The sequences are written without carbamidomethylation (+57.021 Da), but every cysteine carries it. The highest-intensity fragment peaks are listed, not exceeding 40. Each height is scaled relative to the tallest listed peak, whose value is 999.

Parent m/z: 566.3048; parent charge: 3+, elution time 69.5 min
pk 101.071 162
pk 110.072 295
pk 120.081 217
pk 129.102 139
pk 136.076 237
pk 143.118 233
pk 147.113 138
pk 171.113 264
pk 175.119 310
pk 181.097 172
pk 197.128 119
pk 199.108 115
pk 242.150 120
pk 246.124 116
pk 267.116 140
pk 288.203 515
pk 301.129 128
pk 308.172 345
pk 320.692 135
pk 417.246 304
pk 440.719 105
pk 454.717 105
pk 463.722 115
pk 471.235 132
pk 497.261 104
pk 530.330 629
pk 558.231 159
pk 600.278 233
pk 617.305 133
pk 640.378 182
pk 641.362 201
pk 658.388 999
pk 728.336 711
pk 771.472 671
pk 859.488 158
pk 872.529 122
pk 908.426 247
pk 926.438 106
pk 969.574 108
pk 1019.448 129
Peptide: AVHYEQPTIQIELR
Confidence: 99%
Mods: none
Molecular formula: C76H121N21O23
Calculated monoisotopic mass: 1695.8944 Da
Mass error: -1.1 ppm
Intensity explained: 83%
Bond coverage: 11 of 13
Organism: Homo sapiens
Measured neutral mass: 1695.893 Da
Peaks accounted for: imm Q (101.071) | imm H (110.072) | imm Y (136.076) | a2 (143.118) | b2 (171.113) | y1 (175.119) | int PT-H2O (181.097) | int PT (199.108) | int IQ (242.150) | y2 (288.203) | int HY (301.129) | b3 (308.172) | y5-H2O++ (320.692) | y3 (417.246) | b8-H2O++ (454.717) | b8++ (463.722) | b4 (471.235) | y4 (530.330) | int HYEQ (558.231) | b5 (600.278) | y5-H2O (640.378) | y5-NH3 (641.362) | y5 (658.388) | b6 (728.336) | y6 (771.472) | b8-H2O (908.426) | b8 (926.438) | y8 (969.574)

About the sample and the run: Material from Homo sapiens was analysed. Experimental condition: material: saliva; clinical group: healthy; fraction: 5. Fragmented by HCD.